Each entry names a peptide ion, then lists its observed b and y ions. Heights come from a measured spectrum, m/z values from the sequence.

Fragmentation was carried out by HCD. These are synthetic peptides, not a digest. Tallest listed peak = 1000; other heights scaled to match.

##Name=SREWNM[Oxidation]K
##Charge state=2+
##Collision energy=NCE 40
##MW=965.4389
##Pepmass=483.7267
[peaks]
147.113 384 = y1
244.140 185 = b2
280.135 41 = b4++
294.148 89 = y2
337.156 61 = b5++
373.183 317 = b3
408.191 21 = y3
559.262 270 = b4
673.305 1000 = b5
820.341 17 = b6

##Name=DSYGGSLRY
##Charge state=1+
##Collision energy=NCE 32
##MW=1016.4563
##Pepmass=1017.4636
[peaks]
338.182 38 = y2
366.130 21 = b3
423.151 20 = b4
451.266 32 = y3
480.173 37 = b5
538.298 18 = y4
567.205 57 = b6
595.320 38 = y5
680.289 25 = b7
815.405 40 = y7
836.390 153 = b8
902.437 1000 = y8

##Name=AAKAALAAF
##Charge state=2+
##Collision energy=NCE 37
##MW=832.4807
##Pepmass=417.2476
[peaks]
143.081 73 = b2
166.086 1000 = y1
237.123 149 = y2
271.176 79 = b3
334.708 6 = b8++
342.214 248 = b4
413.251 212 = b5
526.335 227 = b6
597.372 140 = b7
668.409 17 = b8

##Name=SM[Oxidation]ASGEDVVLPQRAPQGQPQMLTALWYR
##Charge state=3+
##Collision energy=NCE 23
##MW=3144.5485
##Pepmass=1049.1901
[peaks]
175.119 85 = y1
235.075 132 = b2
306.112 91 = b3
639.837 93 = y10++
694.235 63 = b7
793.303 122 = b8
844.932 93 = y14++
892.372 125 = b9
934.452 84 = b18++
1005.456 116 = b10
1071.057 1000 = y18++
1127.599 484 = y19++
1177.134 354 = y20++
1226.668 93 = y21++
1278.666 171 = y10
1284.181 82 = y22++
1348.703 44 = y23++
1377.213 56 = y24++
1420.729 101 = y25++
1456.248 136 = y26++

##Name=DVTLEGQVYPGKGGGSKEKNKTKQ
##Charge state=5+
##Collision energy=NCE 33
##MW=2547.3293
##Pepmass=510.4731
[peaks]
138.089 7 = y2++
147.076 422 = y1
215.103 304 = b2
275.171 76 = y2
316.150 106 = b3
373.730 17 = y6++
376.219 37 = y3
421.233 10 = y12+++
429.234 47 = b4
438.251 18 = y7++
463.932 19 = y13+++
482.939 45 = y14+++
515.290 1000 = y15+++
569.644 331 = y16+++
574.325 14 = y10++
602.667 58 = y17+++
602.836 20 = y11++
618.357 54 = y5
631.347 180 = y12++
644.333 29 = b12++
644.334 29 = b19+++
645.353 34 = y18+++
664.360 150 = y19+++
695.394 50 = y13++
707.375 193 = y20+++
723.905 129 = y14++
743.357 21 = b7
746.452 25 = y6
772.431 551 = y15++
853.963 176 = y16++
875.495 16 = y7
903.497 63 = y17++

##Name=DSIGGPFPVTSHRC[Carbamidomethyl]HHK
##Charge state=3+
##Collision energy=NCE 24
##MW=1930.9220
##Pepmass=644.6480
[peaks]
147.113 12 = y1
203.066 33 = b2
316.150 20 = b3
373.172 26 = b4
430.193 17 = b5
629.815 112 = y10++
703.349 19 = y11++
751.875 260 = y12++
771.367 10 = b8
780.386 289 = y13++
808.897 1000 = y14++
865.439 72 = y15++

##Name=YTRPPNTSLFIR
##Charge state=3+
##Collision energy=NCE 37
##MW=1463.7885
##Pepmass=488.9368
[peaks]
175.119 681 = y1
211.113 40 = b3++
218.139 32 = y3++
259.640 72 = b4++
265.118 93 = b2
274.681 9 = y4++
288.203 276 = y2
308.166 39 = b5++
365.188 65 = b6++
415.711 39 = b7++
421.219 395 = b3
435.271 1000 = y3
459.227 17 = b8++
474.269 48 = y8++
518.272 98 = b4
522.795 239 = y9++
548.355 750 = y4
600.846 388 = y10++
615.325 11 = b5
635.388 619 = y5
651.370 849 = y11++
729.368 376 = b6
736.435 280 = y6
830.416 46 = b7
850.478 92 = y7
917.448 44 = b8
947.531 92 = y8
1044.584 308 = y9

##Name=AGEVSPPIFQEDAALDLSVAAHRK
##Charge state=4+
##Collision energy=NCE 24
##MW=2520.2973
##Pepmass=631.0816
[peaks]
129.066 86 = b2
147.113 18 = y1
258.108 290 = b3
341.211 12 = y6++
357.177 156 = b4
441.269 21 = y8++
444.209 197 = b5
498.783 43 = y9++
511.310 18 = y4
541.262 138 = b6
541.953 81 = y15+++
555.325 106 = y10++
582.347 26 = y5
590.844 177 = y11++
590.976 315 = y16+++
626.362 246 = y12++
638.314 132 = b7
661.022 125 = y18+++
683.875 510 = y13++
693.372 1000 = y19+++
722.383 356 = y20+++
748.397 779 = y14++
751.398 444 = b8
755.406 49 = y21+++
792.405 16 = b23+++
812.426 440 = y15++
817.427 17 = y23+++
885.960 340 = y16++
898.467 92 = b9
942.502 35 = y17++
991.029 127 = y18++
996.559 12 = y9
1026.526 40 = b10
1039.555 20 = y19++